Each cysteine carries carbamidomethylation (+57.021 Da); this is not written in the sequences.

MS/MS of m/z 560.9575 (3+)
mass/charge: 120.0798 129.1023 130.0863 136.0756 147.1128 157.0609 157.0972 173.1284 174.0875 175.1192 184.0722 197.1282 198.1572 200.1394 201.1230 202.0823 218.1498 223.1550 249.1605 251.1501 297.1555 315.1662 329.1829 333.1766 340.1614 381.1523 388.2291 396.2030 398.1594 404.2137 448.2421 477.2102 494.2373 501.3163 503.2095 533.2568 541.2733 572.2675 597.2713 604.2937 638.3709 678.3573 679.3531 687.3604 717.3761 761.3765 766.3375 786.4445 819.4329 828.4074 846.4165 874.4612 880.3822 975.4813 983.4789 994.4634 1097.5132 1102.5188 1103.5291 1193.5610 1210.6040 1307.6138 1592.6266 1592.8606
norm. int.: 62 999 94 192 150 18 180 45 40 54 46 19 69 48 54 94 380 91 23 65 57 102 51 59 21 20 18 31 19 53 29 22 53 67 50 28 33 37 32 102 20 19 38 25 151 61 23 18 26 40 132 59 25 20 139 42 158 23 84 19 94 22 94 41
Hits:
1) GVNSIINHELAEADAK (secure, 99%)
Elemental formula: C71H117N21O26
Theoretical neutral mass: 1679.8479 Da
Matched intensity: 65%
Bond coverage: 12 of 15
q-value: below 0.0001
Matched peaks: 147.1128 is y(1)+ +K; 218.1498 is y(2)+ +A; 333.1766 is y(3)+ +D; 404.2137 is y(4)+ +A; 533.2568 is y(5)+ +E; 604.2937 is y(6)+ +A; 717.3761 is y(7)+ +L; 846.4165 is y(8)+ +E; 983.4789 is y(9)+ +H; 1097.5132 is y(10)+ +N; 1210.6040 is y(11)+ +I; 157.0972 is b(2)+ +GV; 130.0863 is y(1)-NH3+; 200.1394 is y(2)-H2O+; 201.1230 is y(2)-NH3+; 315.1662 is y(3)-H2O+; 828.4074 is y(8)-H2O+; 340.1614 is b(4)-H2O+; 129.1023 is a(2)+; 174.0875 is int(NS-CO); 184.0722 is int(NS-H2O); 202.0823 is int(NS); 381.1523 is int(NHE); 494.2373 is int(INHE)

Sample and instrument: The biological material was derived from Schistosoma mansoni. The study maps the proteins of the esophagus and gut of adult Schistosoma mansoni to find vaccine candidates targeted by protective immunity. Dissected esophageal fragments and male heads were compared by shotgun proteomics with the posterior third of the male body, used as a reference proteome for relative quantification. The peptides come from proteins digested with trypsin.